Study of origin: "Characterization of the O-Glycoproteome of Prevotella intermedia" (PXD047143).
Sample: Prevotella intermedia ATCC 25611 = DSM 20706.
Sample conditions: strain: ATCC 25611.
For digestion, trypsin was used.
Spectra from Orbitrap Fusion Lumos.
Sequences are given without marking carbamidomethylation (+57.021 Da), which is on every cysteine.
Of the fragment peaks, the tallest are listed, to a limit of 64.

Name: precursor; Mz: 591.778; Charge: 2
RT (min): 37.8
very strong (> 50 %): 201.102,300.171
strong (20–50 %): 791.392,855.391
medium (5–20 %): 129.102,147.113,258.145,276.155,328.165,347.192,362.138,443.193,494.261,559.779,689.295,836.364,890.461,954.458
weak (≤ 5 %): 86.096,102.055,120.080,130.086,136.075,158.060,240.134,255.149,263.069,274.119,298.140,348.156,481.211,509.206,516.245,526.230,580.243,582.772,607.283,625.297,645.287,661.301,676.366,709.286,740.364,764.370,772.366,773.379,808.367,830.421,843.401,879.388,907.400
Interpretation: [Acetyl]-WVDM[Oxidation]VFAEK
Estimated probability: 0.90
PTMs: acetylation on the N-terminus and oxidation on M4 | Backbone bonds with an ion: 7 of 8 | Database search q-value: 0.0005
Annotation:
147.113 → y1
276.155 → y2
347.192 → y3
494.261 → y4
740.364 → y6
855.391 → y7
954.458 → y8
328.165 → b2
443.193 → b3
689.295 → b5
836.364 → b6
907.400 → b7
129.102 → y1-H2O
130.086 → y1-NH3
258.145 → y2-H2O
676.366 → y6-CH4SO
791.392 → y7-CH4SO
890.461 → y8-CH4SO
526.230 → b4-CH4SO
625.297 → b5-CH4SO
772.366 → b6-CH4SO
843.401 → b7-CH4SO
201.102 → a1
300.171 → a2
661.301 → a5
808.367 → a6
559.779 → prec-CH4SO(2+)
582.772 → prec-H2O(2+)
263.069 → internal-DM[Oxidation]
348.156 → internal-FAE
362.138 → internal-VDM[Oxidation]
509.206 → internal-DM[Oxidation]VF
102.055 → imm. E
120.080 → imm. F